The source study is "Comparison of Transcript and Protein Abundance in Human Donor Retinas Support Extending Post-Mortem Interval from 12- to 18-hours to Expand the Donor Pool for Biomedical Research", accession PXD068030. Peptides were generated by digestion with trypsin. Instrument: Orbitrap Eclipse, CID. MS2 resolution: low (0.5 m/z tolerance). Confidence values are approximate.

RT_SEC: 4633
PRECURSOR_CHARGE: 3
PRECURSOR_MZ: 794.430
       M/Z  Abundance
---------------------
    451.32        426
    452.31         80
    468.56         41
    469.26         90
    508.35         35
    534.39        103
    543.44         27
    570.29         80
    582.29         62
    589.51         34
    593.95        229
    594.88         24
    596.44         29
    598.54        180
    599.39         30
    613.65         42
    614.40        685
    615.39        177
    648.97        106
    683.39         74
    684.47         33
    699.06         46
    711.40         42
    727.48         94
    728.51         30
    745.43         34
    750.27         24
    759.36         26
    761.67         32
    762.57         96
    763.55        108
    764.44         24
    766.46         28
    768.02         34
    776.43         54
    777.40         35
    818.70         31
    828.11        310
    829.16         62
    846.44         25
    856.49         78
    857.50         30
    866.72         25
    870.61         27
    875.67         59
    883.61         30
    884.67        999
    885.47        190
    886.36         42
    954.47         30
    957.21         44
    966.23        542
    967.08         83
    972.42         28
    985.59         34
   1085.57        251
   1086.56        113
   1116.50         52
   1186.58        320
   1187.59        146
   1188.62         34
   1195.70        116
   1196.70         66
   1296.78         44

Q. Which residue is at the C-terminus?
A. Lysine, symbol K.

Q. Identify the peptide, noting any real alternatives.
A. (+304.21)-YGGESSSITPLEELYK(+304.21)
Probability correct: 99%
Alternative assignments: none found

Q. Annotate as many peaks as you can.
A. 451.32 [y1]; 614.40 [y2]; 727.48 [y3]; 856.49 [y4]; 985.59 [y5]; 1195.70 [y7]; 598.54 [y7(2+)]; 1296.78 [y8]; 648.97 [y8(2+)]; 582.29 [b3]; 711.40 [b4]; 972.42 [b7]; 1085.57 [b8]; 543.44 [b8(2+)]; 1186.58 [b9]; 593.95 [b9(2+)]; 699.06 [b11(2+)]; 763.55 [b12(2+)]; 828.11 [b13(2+)]; 884.67 [b14(2+)]; 966.23 [b15(2+)]; 954.47 [b7-H2O]; 534.39 [b8-H2O(2+)]; 683.39 [a4]; 452.31 [y1 iso1]; 615.39 [y2 iso1]; 728.51 [y3 iso1]; 857.50 [y4 iso1]; 1086.56 [b8 iso1]; 1187.59 [b9 iso1]; 1196.70 [y7 iso1]

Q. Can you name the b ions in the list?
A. b3, b4, b7, b8, b9, b11, b12, b13, b14 and b15.

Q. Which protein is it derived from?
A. Rab GDP dissociation inhibitor alpha (GDI1, P31150), residues 39 to 54.

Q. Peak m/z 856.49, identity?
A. The ion observed at m/z 856.49 is y4. It represents the last 4 residues (ELYK), charge 1+.